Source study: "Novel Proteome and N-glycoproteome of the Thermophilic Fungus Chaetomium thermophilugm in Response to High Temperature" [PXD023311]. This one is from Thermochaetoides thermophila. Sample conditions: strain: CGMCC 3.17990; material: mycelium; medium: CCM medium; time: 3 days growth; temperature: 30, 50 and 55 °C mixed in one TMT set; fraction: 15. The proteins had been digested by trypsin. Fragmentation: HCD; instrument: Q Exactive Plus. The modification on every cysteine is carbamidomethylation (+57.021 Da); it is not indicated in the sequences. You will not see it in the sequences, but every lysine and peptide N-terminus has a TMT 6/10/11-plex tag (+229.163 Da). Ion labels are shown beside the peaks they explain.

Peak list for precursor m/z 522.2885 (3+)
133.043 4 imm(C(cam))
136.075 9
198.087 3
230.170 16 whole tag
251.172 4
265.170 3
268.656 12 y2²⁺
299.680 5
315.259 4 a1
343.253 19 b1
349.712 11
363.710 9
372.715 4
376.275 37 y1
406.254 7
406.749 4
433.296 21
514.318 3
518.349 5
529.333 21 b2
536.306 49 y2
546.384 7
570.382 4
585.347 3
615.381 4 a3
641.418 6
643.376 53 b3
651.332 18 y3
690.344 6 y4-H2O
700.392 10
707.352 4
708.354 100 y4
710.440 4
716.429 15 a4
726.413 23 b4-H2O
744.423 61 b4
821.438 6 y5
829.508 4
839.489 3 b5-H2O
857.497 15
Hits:
1. LWNTLGDCK, probability 0.99
PTMs: only the fixed ones; Elemental formula: C64[13C]8H115N15[15N]2O19S; Explained intensity: 76%; Cleavages seen: 8 of 8; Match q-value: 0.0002; Protein: Putative guanine nucleotide-binding protein (CTHT_0047160, G0S9U0); Residues: 131-139; Protein's organism: Chaetomium thermophilum; Observed mass: 1563.844 Da